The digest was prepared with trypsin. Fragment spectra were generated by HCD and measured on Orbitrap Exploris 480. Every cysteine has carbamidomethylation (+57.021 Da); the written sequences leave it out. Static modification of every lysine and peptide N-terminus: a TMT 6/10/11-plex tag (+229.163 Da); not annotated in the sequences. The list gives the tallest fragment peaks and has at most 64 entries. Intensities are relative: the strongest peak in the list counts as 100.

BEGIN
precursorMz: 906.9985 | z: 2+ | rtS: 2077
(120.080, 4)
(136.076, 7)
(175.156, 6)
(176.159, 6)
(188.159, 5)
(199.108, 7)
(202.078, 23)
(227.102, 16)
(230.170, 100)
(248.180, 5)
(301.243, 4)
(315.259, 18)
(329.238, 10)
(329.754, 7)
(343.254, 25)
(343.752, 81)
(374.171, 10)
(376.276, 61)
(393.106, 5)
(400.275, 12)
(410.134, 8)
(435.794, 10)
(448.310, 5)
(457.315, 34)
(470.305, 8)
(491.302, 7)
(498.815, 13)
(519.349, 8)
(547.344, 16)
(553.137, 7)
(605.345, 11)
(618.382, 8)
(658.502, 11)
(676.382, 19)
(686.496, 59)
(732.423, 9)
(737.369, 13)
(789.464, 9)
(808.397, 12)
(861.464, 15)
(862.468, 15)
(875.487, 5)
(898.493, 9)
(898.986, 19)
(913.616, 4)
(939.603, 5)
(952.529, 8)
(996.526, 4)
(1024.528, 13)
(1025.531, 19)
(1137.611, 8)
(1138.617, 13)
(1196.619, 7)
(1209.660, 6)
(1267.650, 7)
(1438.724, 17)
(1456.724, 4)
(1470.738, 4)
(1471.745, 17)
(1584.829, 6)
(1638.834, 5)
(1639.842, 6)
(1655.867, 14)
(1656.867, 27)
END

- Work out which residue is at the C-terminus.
  Lysine (K).

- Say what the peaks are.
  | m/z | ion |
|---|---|
| 120.08 | immonium F |
| 136.08 | immonium Y |
| 230.17 | tag ion |
| 315.26 | a1 |
| 343.25 | b1 |
| 376.28 | y1 |
| 400.28 | b2 |
| 491.30 | y2 |
| 519.35 | a3 |
| 547.34 | b3 |
| 605.35 | y3 |
| 618.38 | b4 |
| 676.38 | y4 |
| 732.42 | b5 |
| 789.46 | y5 |
| 861.46 | b6 |
| 862.47 | b6 13C |
| 952.53 | y6 |
| 1024.53 | b7 |
| 1137.61 | b8 |
| 1470.74 | y11 |

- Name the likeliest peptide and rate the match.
  IGFANEYIANDK [confident]

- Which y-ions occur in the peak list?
  y1, y2, y3, y4, y5, y6 and y11.

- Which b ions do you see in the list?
  b1, b2, b3, b4, b5, b6, b7 and b8.

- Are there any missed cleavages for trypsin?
  Missed sites: 0.